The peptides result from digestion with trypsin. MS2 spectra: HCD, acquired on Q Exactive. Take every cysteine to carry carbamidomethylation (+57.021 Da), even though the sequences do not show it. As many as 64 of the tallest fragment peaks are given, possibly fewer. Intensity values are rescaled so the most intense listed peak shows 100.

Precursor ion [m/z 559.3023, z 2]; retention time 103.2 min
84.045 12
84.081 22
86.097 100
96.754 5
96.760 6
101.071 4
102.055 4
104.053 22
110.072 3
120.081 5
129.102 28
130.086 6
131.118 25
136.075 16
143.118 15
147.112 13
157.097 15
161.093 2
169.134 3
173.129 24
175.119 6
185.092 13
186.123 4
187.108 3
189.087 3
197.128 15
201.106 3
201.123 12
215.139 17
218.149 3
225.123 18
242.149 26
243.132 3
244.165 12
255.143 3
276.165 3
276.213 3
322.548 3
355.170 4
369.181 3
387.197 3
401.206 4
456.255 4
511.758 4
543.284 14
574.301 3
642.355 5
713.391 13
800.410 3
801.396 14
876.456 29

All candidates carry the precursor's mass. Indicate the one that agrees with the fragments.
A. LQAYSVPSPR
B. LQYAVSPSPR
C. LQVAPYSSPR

Result: B, LQYAVSPSPR. b and y ions matched in the spectrum: 5 for A, 7 for B and 3 for C.

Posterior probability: 0.99
Peak labels: 84.05 is immonium Q-NH3, 86.10 is immonium L/I, 101.07 is immonium Q, 136.08 is immonium Y, 157.10 is internal SP-CO, 175.12 is y1, 185.09 is internal SP, 187.11 is internal VS, 225.12 is b2-NH3, 242.15 is b2, 255.14 is y2-NH3, 456.26 is y4, 543.28 is y5, 642.36 is y6, 713.39 is y7, 876.46 is y8